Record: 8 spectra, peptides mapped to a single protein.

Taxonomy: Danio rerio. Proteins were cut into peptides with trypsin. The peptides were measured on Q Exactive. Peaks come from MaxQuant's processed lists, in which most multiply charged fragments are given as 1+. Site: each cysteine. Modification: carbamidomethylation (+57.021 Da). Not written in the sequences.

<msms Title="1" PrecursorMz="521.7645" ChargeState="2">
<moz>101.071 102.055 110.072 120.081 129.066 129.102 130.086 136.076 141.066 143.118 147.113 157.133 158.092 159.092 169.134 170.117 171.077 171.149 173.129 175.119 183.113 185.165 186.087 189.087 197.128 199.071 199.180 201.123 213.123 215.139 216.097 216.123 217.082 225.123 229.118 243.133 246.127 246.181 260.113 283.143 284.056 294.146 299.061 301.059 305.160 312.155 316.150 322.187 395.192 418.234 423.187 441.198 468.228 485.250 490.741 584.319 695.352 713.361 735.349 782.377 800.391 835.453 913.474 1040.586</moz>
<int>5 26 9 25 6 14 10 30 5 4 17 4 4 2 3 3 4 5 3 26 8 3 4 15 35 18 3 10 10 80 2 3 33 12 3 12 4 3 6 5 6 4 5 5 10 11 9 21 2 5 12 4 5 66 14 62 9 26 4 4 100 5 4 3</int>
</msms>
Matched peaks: {"175.119": "y1 +R", "322.187": "y2 +F", "485.250": "y3 +Y", "584.319": "y4 +V", "713.361": "y5 +E", "800.391": "y6 +S", "913.474": "y7 +L", "243.133": "b2 +EL", "158.092": "y1-NH3", "305.160": "y2-NH3", "468.228": "y3-NH3", "695.352": "y5-H2O", "782.377": "y6-H2O", "225.123": "b2-H2O", "312.155": "b3-H2O", "441.198": "b4-H2O", "102.055": "a1", "215.139": "a2", "173.129": "int(LS-CO)", "183.113": "int(LS-H2O)", "189.087": "int(SE-CO)", "199.071": "int(SE-H2O)", "201.123": "int(LS)", "217.082": "int(SE)", "229.118": "int(EV)", "316.150": "int(SEV)", "120.081": "imm. F", "136.076": "imm. Y"}
Interpretation: ELSEVYFR
Probability correct: 99%
Not ruled out: none found

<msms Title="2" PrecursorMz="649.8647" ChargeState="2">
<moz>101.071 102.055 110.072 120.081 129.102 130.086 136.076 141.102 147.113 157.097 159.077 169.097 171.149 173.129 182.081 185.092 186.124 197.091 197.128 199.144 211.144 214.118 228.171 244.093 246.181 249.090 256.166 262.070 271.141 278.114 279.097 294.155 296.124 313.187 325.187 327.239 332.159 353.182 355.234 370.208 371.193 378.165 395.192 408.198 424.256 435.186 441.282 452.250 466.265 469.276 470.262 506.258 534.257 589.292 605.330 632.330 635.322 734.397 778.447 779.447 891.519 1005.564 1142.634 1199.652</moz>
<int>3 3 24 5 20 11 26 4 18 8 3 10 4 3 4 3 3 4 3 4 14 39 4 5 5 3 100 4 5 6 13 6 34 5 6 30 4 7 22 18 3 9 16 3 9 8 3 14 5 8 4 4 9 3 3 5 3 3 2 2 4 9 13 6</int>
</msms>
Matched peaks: {"147.113": "y1 +K", "246.181": "y2 +V", "466.265": "y4 +GY", "778.447": "y7 +NVV", "891.519": "y8 +I", "1005.564": "y9 +N", "1142.634": "y10 +H", "1199.652": "y11 +G", "157.097": "b2 +VG", "294.155": "b3 +H", "408.198": "b4 +N", "635.322": "b6 +IN", "734.397": "b7 +V", "130.086": "y1-NH3", "228.171": "y2-H2O", "129.102": "a2", "256.166": "int(VVG)", "313.187": "int(NVV)", "370.208": "int(NVVG)", "110.072": "imm. H", "136.076": "imm. Y"}
Interpretation: VGHNINVVGYVK
Probability correct: 99%
Not ruled out: none found

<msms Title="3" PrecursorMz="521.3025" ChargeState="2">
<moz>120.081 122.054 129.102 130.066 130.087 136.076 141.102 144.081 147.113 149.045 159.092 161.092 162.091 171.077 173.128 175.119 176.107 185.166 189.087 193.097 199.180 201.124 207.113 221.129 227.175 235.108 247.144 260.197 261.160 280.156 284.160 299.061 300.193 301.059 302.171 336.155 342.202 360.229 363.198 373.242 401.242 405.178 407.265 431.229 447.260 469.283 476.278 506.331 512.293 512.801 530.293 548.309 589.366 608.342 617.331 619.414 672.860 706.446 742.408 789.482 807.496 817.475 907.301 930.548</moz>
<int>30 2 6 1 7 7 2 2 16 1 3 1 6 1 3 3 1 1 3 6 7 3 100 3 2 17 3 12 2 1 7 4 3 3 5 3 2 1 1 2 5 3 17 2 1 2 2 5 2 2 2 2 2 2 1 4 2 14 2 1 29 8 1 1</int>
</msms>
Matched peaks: {"147.113": "y1 +K", "260.197": "y2 +L", "407.265": "y3 +F", "506.331": "y4 +V", "619.414": "y5 +L", "706.446": "y6 +S", "807.496": "y7 +T", "235.108": "b2 +SF", "336.155": "b3 +T", "129.102": "y1-H2O", "130.087": "y1-NH3", "789.482": "y7-H2O", "405.178": "b4-H2O", "617.331": "b6-H2O", "207.113": "a2", "512.293": "precursor-H2O++", "161.092": "int(TS-CO)", "171.077": "int(TS-H2O)", "173.128": "int(SL-CO)", "189.087": "int(TS)", "201.124": "int(SL)", "247.144": "int(VF)", "261.160": "int(FL)", "284.160": "int(TSL-H2O)", "300.193": "int(SLV)", "302.171": "int(TSL)", "360.229": "int(LVF)", "401.242": "int(TSLV)", "447.260": "int(SLVF)", "120.081": "imm. F"}
Interpretation: SFTSLVFLK
Probability correct: 99%
Not ruled out: none found

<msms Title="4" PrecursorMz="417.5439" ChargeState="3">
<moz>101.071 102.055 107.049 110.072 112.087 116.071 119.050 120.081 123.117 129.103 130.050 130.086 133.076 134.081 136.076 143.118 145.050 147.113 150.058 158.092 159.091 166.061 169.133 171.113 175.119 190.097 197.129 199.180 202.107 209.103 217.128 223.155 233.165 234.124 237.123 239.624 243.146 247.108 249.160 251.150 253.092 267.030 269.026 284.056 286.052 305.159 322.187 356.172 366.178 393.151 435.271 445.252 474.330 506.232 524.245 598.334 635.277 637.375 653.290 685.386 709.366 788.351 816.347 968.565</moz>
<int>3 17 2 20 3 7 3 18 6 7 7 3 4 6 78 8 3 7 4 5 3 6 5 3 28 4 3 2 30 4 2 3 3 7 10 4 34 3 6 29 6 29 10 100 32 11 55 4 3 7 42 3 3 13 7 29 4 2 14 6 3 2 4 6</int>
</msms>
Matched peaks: {"175.119": "y1 +R", "322.187": "y2 +F", "435.271": "y3 +I", "598.334": "y4 +Y", "251.150": "b2 +LH", "366.178": "b3 +D", "524.245": "b5 +GT", "653.290": "b6 +E", "816.347": "b7 +Y", "158.092": "y1-NH3", "305.159": "y2-NH3", "709.366": "y5-H2O", "506.232": "b5-H2O", "635.277": "b6-H2O", "223.155": "a2", "788.351": "a7", "253.092": "int(HD)", "102.055": "imm. E", "110.072": "imm. H", "112.087": "imm. R-NH3", "120.081": "imm. F", "136.076": "imm. Y"}
Interpretation: LHDGTEYIFR
Probability correct: 99%
Not ruled out: none found

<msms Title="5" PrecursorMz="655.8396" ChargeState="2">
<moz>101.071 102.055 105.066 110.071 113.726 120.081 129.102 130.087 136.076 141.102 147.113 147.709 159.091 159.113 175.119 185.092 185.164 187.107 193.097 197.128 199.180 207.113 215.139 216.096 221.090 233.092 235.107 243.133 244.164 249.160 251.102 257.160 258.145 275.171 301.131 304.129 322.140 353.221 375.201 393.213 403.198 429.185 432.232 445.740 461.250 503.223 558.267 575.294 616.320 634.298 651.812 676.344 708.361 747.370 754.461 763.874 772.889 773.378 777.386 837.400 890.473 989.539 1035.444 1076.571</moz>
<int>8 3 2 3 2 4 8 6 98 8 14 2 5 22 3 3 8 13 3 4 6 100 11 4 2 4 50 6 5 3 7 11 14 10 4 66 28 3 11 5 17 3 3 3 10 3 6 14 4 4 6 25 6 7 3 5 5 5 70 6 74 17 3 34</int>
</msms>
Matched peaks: {"147.113": "y1 +K", "275.171": "y2 +Q", "461.250": "y3 +W", "575.294": "y4 +N", "676.344": "y5 +T", "777.386": "y6 +T", "890.473": "y7 +I", "445.740": "y7++", "989.539": "y8 +V", "1076.571": "y9 +S", "235.107": "b2 +AY", "322.140": "b3 +S", "129.102": "y1-H2O", "130.087": "y1-NH3", "257.160": "y2-H2O", "258.145": "y2-NH3", "558.267": "y4-NH3", "304.129": "b3-H2O", "403.198": "b4-H2O", "207.113": "a2", "159.113": "int(SV-CO)", "187.107": "int(SV)", "197.128": "int(IT-H2O)", "215.139": "int(IT)", "216.096": "int(TN)", "233.092": "int(YS-H2O)", "251.102": "int(YS)", "301.131": "int(NW)", "429.185": "int(NWQ)", "503.223": "int(TTNW)", "101.071": "imm. Q", "136.076": "imm. Y", "159.091": "imm. W"}
Interpretation: AYSVITTNWQK
Probability correct: 99%
Not ruled out: none found

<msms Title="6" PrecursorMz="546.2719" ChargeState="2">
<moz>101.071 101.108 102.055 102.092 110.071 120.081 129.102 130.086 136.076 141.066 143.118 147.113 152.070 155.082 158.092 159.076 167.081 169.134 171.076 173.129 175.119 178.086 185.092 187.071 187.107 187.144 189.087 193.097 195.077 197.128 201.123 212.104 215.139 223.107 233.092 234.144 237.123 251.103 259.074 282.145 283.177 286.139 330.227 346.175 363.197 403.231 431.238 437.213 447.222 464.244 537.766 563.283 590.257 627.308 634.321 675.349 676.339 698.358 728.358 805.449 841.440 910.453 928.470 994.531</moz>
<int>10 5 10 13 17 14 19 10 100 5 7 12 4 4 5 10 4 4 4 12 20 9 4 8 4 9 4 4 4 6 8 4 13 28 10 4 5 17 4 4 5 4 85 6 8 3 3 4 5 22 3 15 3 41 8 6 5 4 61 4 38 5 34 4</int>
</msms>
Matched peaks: {"175.119": "y1 +R", "363.197": "y3 +ST", "464.244": "y4 +T", "627.308": "y5 +Y", "728.358": "y6 +T", "841.440": "y7 +L", "928.470": "y8 +S", "251.103": "b2 +YS", "158.092": "y1-NH3", "910.453": "y8-H2O", "233.092": "b2-H2O", "346.175": "b3-H2O", "447.222": "b4-H2O", "223.107": "a2", "171.076": "int(TS-H2O)", "173.129": "int(SL-CO)", "187.144": "int(LT-CO)", "189.087": "int(TS)", "197.128": "int(LT-H2O)", "201.123": "int(SL)", "215.139": "int(LT)", "136.076": "imm. Y"}
Interpretation: YSLTYTSTR
Probability correct: 99%
Not ruled out: none found

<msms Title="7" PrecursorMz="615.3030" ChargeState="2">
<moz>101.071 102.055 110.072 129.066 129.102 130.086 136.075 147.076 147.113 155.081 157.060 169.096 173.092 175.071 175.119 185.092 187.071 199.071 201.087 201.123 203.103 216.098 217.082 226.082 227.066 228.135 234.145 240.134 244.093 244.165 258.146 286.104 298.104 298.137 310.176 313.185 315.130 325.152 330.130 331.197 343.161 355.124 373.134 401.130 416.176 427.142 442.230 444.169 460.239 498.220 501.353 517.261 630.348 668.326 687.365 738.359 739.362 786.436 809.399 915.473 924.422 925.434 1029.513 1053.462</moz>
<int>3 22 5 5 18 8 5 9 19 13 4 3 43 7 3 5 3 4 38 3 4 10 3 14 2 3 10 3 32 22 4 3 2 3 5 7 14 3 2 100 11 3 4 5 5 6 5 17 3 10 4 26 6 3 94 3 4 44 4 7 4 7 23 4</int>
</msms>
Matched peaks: {"147.113": "y1 +K", "234.145": "y2 +S", "331.197": "y3 +P", "460.239": "y4 +E", "517.261": "y5 +G", "630.348": "y6 +L", "687.365": "y7 +G", "786.436": "y8 +V", "915.473": "y9 +E", "1029.513": "y10 +N", "201.087": "b2 +AE", "315.130": "b3 +N", "444.169": "b4 +E", "129.102": "y1-H2O", "130.086": "y1-NH3", "313.185": "y3-H2O", "442.230": "y4-H2O", "298.104": "b3-NH3", "427.142": "b4-NH3", "173.092": "a2", "416.176": "a4", "185.092": "int(PS)", "187.071": "int(GE)", "216.098": "int(EN-CO)", "226.082": "int(EN-H2O)", "228.135": "int(GLG)", "244.093": "int(EN)", "325.152": "int(NEV-H2O)", "343.161": "int(NEV)", "355.124": "int(ENE-H2O)", "373.134": "int(ENE)", "102.055": "imm. E"}
Interpretation: AENEVGLGEPSK
Probability correct: 99%
Not ruled out: none found

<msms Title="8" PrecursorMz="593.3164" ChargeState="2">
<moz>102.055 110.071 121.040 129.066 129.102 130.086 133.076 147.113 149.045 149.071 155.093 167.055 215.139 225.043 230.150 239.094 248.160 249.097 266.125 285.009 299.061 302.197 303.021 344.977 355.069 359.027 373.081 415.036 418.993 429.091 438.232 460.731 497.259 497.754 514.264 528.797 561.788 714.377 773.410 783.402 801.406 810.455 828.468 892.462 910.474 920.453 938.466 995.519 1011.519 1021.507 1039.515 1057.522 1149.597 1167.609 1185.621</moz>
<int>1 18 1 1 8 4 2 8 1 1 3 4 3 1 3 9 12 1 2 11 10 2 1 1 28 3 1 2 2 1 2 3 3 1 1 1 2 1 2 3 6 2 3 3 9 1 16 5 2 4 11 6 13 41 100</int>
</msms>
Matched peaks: {"147.113": "y1 +K", "248.160": "y2 +T", "828.468": "y7", "528.797": "y9++ +ID", "514.264": "b4", "714.377": "b6 +VT", "801.406": "b7 +S", "938.466": "b8 +H", "1039.515": "b9 +T", "129.102": "y1-H2O", "130.086": "y1-NH3", "230.150": "y2-H2O", "810.455": "y7-H2O", "783.402": "b7-H2O", "920.453": "b8-H2O", "460.731": "b8-H2O++", "1021.507": "b9-H2O", "102.055": "a1", "215.139": "a2", "773.410": "a7", "910.474": "a8", "1011.519": "a9", "1185.621": "precursor", "110.071": "imm. H"}
Interpretation: EIDRVTSHTK
Probability correct: 99%
Not ruled out: none found

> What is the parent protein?
Titin isoform X1 (ttn.2, A0AC58GHF7).